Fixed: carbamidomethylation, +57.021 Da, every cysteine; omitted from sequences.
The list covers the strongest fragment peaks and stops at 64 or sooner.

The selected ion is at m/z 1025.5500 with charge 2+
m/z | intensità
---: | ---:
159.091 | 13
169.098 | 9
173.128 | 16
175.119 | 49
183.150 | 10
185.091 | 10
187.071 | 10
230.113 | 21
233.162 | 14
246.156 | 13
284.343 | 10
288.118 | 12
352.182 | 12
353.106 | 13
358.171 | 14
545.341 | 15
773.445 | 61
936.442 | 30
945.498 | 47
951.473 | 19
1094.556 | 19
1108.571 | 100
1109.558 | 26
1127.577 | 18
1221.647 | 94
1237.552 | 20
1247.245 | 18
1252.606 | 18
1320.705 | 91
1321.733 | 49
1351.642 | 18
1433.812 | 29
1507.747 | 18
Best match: SLGETQLVLYGDVEELKR isolated at M+1
How sure: strong
Chemical formula: C90H149N23O31 | Matched intensity: 60% | Bond coverage: 8 of 17 | Protein match: Cytoskeleton-associated protein 4 (CKAP4, Q07065) | Species: Homo sapiens | Measured neutral mass: 2049.085 Da (M+1 peak)
Labelled peaks:
a2 173.128
y1 175.119
GE internal 187.071
TQ internal 230.113
GET internal 288.118
y4 545.341
y6 773.445
y8 945.498
y9 1108.571
y10 1221.647
y11 1320.705
y12 1433.812

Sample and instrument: The sample was sourced from Homo sapiens. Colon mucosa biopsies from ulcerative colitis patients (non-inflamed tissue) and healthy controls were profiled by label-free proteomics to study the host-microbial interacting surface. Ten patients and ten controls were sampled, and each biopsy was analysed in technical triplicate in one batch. Sample details: material: colon mucosa biopsy (sigmoid); clinical group: ulcerative colitis (non-inflamed tissue); method: nanoLC C18, Q Exactive Plus, positive DDA, label-free. The peptides result from digestion with trypsin. Fragmented using HCD.